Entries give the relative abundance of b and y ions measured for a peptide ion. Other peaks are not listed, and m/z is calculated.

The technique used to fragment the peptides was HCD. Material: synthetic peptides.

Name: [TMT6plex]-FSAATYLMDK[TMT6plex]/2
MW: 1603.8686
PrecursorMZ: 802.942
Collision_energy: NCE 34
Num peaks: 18
376.2757 100 y1
377.2386 30 b1
464.2707 22 b2
491.3027 17 y2
535.3077 24 b3
606.3448 27 b4
622.3431 22 y3
707.3926 23 b5
735.4272 18 y4
870.4559 17 b6
898.4905 16 y5
983.5400 16 b7
999.5382 13 y6
1070.5753 10 y7
1114.5804 6 b8
1141.6124 6 y8
1228.6445 13 y9
1229.6074 26 b9

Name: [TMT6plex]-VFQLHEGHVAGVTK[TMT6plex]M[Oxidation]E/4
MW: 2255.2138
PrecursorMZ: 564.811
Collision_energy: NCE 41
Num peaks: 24
148.0604 5 y1
295.0958 13 y2
329.2386 14 b1
393.2154 15 b8(3+)
426.2382 4 b9(3+)
427.7579 18 b5(2+)
449.9172 3 b10(3+)
468.9244 5 b11(3+)
476.3070 13 b2
492.2792 32 b6(2+)
520.7900 38 b7(2+)
589.3194 100 b8(2+)
604.3656 32 b3
638.8536 14 b9(2+)
652.3537 8 y3
674.3722 9 b10(2+)
702.8829 12 b11(2+)
717.4497 29 b4
752.4171 1 b12(2+)
753.4014 12 y4
854.5086 12 b5
909.4913 3 y6
983.5512 10 b6
1040.5726 12 b7

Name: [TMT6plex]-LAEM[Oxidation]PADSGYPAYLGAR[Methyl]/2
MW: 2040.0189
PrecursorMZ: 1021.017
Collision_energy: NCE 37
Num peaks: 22
189.1346 32 y1
260.1717 2 y2
317.1932 8 y3
343.2543 66 b1
414.2914 50 b2
430.2773 5 y4
543.3340 100 b3
593.3406 5 y5
664.3777 2 y6
690.3694 18 b4
761.4304 22 y7
858.4592 2 b6
924.4938 5 y8
973.4862 5 b7
981.5153 14 y9
1060.5182 2 b8
1068.5472 77 y10
1117.5397 6 b9
1183.5742 11 y11
1254.6113 6 y12
1280.6030 8 b10
1351.6641 52 y13

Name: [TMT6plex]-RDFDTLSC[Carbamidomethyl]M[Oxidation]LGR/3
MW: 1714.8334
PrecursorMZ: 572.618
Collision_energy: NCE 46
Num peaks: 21
175.1190 34 y1
193.6393 10 b1(2+)
232.1404 12 y2
251.1528 57 b2(2+)
324.6870 7 b3(2+)
345.2245 14 y3
382.2004 100 b4(2+)
386.2713 5 b1
432.7243 20 b5(2+)
489.2663 10 b6(2+)
492.2599 2 y4
501.2982 5 b2
532.7823 12 b7(2+)
608.2784 3 y10(2+)
612.7977 4 b8(2+)
648.3667 5 b3
739.3226 4 y6
763.3936 20 b4
864.4413 6 b5
977.5254 2 b6
1064.5574 2 b7

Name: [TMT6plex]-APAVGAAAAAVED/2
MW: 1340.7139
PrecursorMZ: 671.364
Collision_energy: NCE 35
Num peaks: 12
134.0448 22 y1
263.0874 33 y2
301.2073 33 b1
362.1558 22 y3
469.2972 22 b3
568.3656 44 b4
625.3871 89 b5
696.4242 100 b6
767.4613 78 b7
838.4984 67 b8
909.5355 67 b9
980.5726 78 b10

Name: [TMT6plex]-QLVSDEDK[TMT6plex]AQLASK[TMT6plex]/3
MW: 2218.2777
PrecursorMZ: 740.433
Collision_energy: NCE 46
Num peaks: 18
358.2288 100 b1
376.2757 29 y1
463.3078 25 y2
471.3128 53 b2
534.3448 25 y3
570.3813 24 b3
602.3949 3 y7(2+)
647.4290 13 y4
657.4133 7 b4
687.3875 6 b8(2+)
722.9060 4 b9(2+)
724.4297 2 y9(2+)
772.4402 19 b5
775.4875 7 y5
786.9353 5 b10(2+)
846.5247 9 y6
901.4828 6 b6
1016.5098 19 b7

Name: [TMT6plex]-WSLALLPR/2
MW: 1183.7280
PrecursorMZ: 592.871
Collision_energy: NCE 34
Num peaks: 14
175.1190 40 y1
272.1717 48 y2
385.2558 15 y3
416.2495 55 b1
498.3398 11 y4
503.2816 19 b2
569.3770 22 y5
616.3656 26 b3
682.4610 16 y6
687.4027 73 b4
769.4930 69 y7
800.4868 100 b5
913.5709 70 b6
1010.6236 4 b7

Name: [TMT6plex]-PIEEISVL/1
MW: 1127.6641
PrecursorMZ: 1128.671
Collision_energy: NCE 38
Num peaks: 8
231.1703 9 y2
327.2230 5 b1
440.3070 34 b2
569.3496 64 b3
698.3922 100 b4
811.4763 25 b5
898.5083 23 b6
997.5767 5 b7

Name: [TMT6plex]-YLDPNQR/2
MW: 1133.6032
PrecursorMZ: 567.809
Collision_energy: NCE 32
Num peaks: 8
175.1190 5 y1
393.2336 6 b1
506.3176 4 b2
514.2732 100 y4
621.3445 86 b3
742.3842 2 y6
832.4402 2 b5
960.4988 1 b6

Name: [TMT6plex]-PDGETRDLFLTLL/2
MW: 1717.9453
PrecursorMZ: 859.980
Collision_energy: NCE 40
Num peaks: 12
245.1860 20 y2
442.2499 100 b2
499.2714 10 b3
500.7485 65 b7(2+)
557.2905 25 b8(2+)
628.3140 52 b4
630.8247 43 b9(2+)
687.3668 30 b10(2+)
737.8906 27 b11(2+)
794.4326 6 b12(2+)
1091.6459 16 y9
1277.7100 34 y11

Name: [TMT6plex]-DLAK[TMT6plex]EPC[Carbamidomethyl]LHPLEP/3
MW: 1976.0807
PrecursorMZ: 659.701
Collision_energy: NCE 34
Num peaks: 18
116.0706 10 y1
245.1132 3 y2
345.1971 11 b1
358.1973 7 y3
443.7917 7 b4(2+)
455.2500 10 y4
458.2812 4 b2
529.3184 3 b3
556.8394 9 b6(2+)
636.8547 73 b7(2+)
693.3968 100 b8(2+)
760.4106 1 y11(2+)
761.9263 59 b9(2+)
810.4526 4 b10(2+)
866.9946 1 b11(2+)
1015.6188 2 b5
1272.7023 1 b7
1385.7863 3 b8

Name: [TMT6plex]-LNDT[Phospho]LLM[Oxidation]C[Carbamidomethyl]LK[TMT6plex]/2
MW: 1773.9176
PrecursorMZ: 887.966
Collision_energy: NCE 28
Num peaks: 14
343.2543 34 b1
376.2757 54 y1
457.2972 10 b2
489.3598 13 y2
572.3242 100 b3
649.3904 35 y3
796.4258 29 y4
866.4222 8 b5
909.5099 19 y5
979.5063 27 b6
1022.5940 52 y6
1126.5416 10 b7
1203.6080 13 y7
1432.6779 10 y9